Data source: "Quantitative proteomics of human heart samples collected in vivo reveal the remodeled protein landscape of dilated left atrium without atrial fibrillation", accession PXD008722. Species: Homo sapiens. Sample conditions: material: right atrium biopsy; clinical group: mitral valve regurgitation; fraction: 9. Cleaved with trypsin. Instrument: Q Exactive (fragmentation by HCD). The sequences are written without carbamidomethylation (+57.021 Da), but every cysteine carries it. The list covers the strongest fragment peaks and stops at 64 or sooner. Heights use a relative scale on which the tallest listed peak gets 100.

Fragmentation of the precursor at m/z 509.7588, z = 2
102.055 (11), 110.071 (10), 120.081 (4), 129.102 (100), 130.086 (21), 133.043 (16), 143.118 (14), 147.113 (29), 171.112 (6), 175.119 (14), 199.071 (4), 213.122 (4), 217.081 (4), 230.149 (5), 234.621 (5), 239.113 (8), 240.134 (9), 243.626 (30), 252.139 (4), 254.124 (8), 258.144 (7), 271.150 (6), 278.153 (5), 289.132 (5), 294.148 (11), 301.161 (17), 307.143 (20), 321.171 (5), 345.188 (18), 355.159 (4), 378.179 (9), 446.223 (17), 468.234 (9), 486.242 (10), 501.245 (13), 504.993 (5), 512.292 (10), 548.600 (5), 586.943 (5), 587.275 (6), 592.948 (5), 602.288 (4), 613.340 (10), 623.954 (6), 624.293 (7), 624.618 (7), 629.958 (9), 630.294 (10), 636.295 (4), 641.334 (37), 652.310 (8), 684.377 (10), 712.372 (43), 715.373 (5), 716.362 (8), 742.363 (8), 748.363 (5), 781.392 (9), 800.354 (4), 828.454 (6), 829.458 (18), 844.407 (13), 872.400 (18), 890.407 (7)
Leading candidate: NRLQEACK
Chance of being right: 0.99
Modifications: only the fixed ones
Chemical formula: C40H71N15O14S
Precursor mass error: +0.5 ppm
Bond coverage: 5 of 7
Source protein: cAMP-dependent protein kinase type II-beta regulatory subunit (PRKAR2B, P31323)
Neutral mass: 1017.503 Da
Stretches of unproven order: N1-R2, L3-Q4
Annotation:
102.055 imm. E
129.102 y1-H2O
130.086 y1-NH3
133.043 imm. C(cam)
147.113 y1
254.124 b2-NH3
271.150 b2
289.132 y2-H2O
307.143 y2
321.171 b5(2+)
378.179 y3
501.245 precursor-NH3(2+)
512.292 b4
613.340 a5
641.334 b5
684.377 a6
712.372 b6
748.363 y6
844.407 a7
872.400 b7